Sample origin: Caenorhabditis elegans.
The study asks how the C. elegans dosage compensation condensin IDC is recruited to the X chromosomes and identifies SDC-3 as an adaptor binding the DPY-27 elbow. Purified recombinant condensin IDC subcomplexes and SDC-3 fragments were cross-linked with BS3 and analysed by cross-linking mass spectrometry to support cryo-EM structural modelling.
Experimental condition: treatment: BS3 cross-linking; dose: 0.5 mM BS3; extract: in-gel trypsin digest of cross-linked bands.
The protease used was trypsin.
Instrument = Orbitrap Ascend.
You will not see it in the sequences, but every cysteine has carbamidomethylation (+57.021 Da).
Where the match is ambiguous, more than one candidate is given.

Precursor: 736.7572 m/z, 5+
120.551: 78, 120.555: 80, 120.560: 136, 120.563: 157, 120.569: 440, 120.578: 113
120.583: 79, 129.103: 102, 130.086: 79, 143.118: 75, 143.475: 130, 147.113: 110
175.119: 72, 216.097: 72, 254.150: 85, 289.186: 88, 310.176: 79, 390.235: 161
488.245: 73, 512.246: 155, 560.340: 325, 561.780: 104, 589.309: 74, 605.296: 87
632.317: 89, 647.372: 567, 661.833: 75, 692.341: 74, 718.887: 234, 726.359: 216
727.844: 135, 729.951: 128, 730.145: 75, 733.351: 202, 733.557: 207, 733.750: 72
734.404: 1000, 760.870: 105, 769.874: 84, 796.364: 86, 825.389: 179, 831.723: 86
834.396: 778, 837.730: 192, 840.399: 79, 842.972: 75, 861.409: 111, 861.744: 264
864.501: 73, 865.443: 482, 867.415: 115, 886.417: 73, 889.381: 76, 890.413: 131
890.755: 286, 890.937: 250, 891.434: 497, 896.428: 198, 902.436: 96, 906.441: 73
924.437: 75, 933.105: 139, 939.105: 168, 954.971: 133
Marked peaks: no ion series assigned
Potential peptides: unassigned
Neutral mass: 3678.750 Da